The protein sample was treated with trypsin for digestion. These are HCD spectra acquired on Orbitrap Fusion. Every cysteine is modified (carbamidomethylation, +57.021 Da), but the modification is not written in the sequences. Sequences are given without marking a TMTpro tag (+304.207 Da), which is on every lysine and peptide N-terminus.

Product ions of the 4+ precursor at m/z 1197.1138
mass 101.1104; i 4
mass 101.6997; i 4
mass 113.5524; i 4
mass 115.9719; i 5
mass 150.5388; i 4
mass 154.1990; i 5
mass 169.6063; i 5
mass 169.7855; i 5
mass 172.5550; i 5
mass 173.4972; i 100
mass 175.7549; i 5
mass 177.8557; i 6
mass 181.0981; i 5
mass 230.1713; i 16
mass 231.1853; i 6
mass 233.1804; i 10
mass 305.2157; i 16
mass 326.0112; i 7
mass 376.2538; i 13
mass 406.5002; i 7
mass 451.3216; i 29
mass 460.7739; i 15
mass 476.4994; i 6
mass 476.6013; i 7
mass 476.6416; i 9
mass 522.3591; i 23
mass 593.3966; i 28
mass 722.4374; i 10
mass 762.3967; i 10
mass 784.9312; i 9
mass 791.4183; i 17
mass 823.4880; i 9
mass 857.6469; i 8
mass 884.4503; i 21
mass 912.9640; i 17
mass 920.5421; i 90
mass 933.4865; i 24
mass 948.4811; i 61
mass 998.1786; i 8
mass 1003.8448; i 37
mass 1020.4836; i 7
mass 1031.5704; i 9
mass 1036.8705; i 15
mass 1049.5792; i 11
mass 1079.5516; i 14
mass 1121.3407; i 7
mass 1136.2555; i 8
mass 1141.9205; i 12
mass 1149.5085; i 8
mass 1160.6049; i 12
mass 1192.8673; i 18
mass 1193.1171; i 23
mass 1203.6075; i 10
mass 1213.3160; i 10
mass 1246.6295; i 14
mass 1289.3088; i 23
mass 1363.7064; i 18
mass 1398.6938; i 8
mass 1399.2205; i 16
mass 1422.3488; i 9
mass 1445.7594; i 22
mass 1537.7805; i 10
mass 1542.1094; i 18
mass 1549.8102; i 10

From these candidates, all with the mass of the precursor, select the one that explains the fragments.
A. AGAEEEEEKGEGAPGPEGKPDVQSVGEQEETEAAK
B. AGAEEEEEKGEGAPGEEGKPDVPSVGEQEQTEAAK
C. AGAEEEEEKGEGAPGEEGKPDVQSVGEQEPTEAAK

It's C: AGAEEEEEKGEGAPGEEGKPDVQSVGEQEPTEAAK. Matched fragment ions of the b and y series: 14 for A, 17 for B and 25 for C.

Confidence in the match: 99%
Explained peaks: 305.22 cleaved tag; 376.25 b1; 451.32 y1; 460.77 y6^2+; 522.36 y2; 593.40 y3; 722.44 y4; 762.40 b5; 791.42 b9^2+; 823.49 y5; 884.45 b11^2+; 912.96 b12^2+; 920.54 y6; 948.48 b13^2+; 1003.84 b21^3+; 1020.48 b7; 1031.57 y7-18; 1036.87 b22^3+; 1049.58 y7; 1079.55 b23^3+; 1160.60 b26^3+; 1192.87 precursor-17^4+; 1193.12 precursor-17^4+ iso1; 1203.61 b27^3+; 1289.31 b29^3+; 1363.71 y10; 1399.22 b19^2+; 1445.76 y22^2+; 1549.81 y12